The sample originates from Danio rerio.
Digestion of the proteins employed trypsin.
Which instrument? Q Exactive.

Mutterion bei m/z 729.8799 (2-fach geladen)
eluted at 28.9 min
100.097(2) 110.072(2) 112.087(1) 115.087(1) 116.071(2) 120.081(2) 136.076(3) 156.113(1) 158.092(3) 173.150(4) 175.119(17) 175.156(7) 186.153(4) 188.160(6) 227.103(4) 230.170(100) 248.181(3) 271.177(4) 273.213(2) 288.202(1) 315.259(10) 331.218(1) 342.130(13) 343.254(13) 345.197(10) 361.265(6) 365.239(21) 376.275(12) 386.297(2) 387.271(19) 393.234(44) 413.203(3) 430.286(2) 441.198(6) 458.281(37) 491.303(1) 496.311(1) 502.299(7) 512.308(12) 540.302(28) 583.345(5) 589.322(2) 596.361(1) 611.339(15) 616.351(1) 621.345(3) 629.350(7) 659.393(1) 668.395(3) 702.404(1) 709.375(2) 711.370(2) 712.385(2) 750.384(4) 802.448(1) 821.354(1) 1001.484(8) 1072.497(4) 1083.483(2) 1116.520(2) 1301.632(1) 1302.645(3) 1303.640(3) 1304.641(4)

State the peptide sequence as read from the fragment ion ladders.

A neutral mass of 1457.745 Da follows from the precursor at m/z 729.8799 with charge 2+.

The y series is read from the C-terminus and starts from water plus a proton (19.018):
y1 376.275: +357.257 = K(+229.16)
y2 491.303: +115.028 = D
y4 709.375: +218.072 = a gap consistent with A + M(+15.99), or M + S
y6 1001.484: +292.109 = a gap consistent with E + Y
How far from the last y ion to MH+? 457.27 = a gap consistent with D + L/I, or E + V, or M + P, or N + N, after taking off the terminal +229.16

Here is the b series, read from the N-terminus and starting from a proton (1.007):
b1 345.197: +344.190 = D with the terminal +229.16
b2 458.281: +113.084 = L/I
b3 621.345: +163.064 = Y
b4 750.384: +129.039 = E
b? 1083.483: +333.099 = a gap consistent with M(+15.99) + W
From the final b ion to the full peptide (MH+, water subtracted): 357.26 = K(+229.16)

That gives (+229.16)-DLYE[218.072 Da]DK(+229.16); these steps do not settle the rest. L is written for L/I.

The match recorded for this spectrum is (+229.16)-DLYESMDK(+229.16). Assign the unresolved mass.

SM accounts for the 218.072 gap (calc. 218.073).
Calculated mass 1457.748 Da; observed 1457.745 Da.

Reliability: near certain, 99%
Peak annotations: 136.076 -> imm Y, 230.170 -> tag ion, 345.197 -> b1, 376.275 -> y1, 430.286 -> a2, 458.281 -> b2, 491.303 -> y2, 621.345 -> b3, 709.375 -> y4, 750.384 -> b4, 1001.484 -> y6, 1083.483 -> b7